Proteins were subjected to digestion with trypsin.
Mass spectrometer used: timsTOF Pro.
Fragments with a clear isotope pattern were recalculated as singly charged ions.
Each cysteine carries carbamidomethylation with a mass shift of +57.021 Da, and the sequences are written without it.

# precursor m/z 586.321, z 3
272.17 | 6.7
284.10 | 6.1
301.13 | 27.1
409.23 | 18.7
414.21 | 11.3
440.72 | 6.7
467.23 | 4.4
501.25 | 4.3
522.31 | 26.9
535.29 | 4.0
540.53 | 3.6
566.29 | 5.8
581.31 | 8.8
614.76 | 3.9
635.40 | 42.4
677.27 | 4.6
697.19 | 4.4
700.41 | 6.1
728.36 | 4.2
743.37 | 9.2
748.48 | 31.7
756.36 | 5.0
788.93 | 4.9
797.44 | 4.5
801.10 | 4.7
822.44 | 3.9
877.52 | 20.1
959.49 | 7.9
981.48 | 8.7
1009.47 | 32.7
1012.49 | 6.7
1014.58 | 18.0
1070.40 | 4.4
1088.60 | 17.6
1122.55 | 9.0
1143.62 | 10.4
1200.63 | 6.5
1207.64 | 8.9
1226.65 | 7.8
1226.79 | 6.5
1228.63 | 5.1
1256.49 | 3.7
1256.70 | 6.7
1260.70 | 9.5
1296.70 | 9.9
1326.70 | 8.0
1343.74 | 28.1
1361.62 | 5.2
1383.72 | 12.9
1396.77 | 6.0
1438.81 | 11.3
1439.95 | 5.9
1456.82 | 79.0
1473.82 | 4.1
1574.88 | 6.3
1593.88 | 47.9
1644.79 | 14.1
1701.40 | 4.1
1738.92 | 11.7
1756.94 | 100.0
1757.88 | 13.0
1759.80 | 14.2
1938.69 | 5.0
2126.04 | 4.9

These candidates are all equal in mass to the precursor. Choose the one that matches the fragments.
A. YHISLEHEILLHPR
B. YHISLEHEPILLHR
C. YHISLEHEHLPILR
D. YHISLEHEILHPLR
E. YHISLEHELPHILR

A, namely YHISLEHEILLHPR.

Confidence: high
Annotation: 272.17 -> y2, 301.13 -> b2, 409.23 -> y3, 414.21 -> b3, 440.72 -> b7 2+, 467.23 -> int. SLEH, 501.25 -> b4, 522.31 -> y4, 635.40 -> y5, 743.37 -> b6, 748.48 -> y6, 788.93 -> y13-NH3 2+, 797.44 -> y13 2+, 877.52 -> y7, 981.48 -> a8, 1009.47 -> b8, 1014.58 -> y8, 1122.55 -> b9, 1143.62 -> y9, 1256.70 -> y10, 1343.74 -> y11, 1438.81 -> y12-H2O, 1456.82 -> y12, 1593.88 -> y13, 1756.94 -> precursor